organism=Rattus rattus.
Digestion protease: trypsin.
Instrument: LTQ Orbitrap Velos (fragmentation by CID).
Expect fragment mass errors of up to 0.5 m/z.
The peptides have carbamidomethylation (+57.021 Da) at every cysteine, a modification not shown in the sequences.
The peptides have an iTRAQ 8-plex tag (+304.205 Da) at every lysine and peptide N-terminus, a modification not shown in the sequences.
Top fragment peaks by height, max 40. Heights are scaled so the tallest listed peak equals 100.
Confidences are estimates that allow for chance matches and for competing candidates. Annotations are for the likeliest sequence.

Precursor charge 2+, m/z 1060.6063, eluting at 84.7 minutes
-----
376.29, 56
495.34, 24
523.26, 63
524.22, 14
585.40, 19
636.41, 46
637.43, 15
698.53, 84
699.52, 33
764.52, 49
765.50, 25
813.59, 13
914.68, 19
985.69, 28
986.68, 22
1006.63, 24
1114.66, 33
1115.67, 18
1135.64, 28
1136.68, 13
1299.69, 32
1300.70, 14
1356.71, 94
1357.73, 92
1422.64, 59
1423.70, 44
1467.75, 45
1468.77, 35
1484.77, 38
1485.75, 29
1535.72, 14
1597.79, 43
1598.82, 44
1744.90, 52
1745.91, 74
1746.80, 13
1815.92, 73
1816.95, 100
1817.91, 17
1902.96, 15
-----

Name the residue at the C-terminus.
Arginine, symbol R.

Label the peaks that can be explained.
585.40 -> y5 | 698.53 -> y6 | 813.59 -> y7 | 914.68 -> y8 | 985.69 -> y9 | 1114.66 -> y10 | 1299.69 -> y12 | 1356.71 -> y13 | 1484.77 -> y14 | 1597.79 -> y15 | 1744.90 -> y16 | 376.29 -> b1 | 523.26 -> b2 | 636.41 -> b3 | 764.52 -> b4 | 1006.63 -> b7 | 1135.64 -> b8 | 1422.64 -> b11 | 1535.72 -> b12 | 1467.75 -> y14-NH3 | 1815.92 -> b15-NH3 | 495.34 -> a2 | 524.22 -> b2 13C | 637.43 -> b3 13C | 699.52 -> y6 13C | 765.50 -> b4 13C | 986.68 -> y9 13C | 1115.67 -> y10 13C | 1136.68 -> b8 13C | 1300.70 -> y12 13C | 1357.73 -> y13 13C | 1423.70 -> b11 13C | 1468.77 -> y14-NH3 13C | 1485.75 -> y14 13C | 1598.82 -> y15 13C | 1816.95 -> b15-NH3 13C

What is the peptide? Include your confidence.
1. AFLQGGQEATDIALLLR, 0.99

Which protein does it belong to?
Dynactin subunit 1 (Dctn1, P28023, Rattus norvegicus), residues 768 to 784; the same sequence is also encoded elsewhere (other genes: 1).

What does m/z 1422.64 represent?
Assignment for m/z 1422.64: b11, i.e. the first 11 residues (AFLQGGQEATD), charge 1+.

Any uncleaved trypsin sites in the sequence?
No missed cleavages.

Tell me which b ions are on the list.
b1, b2, b3, b4, b7, b8, b11 and b12.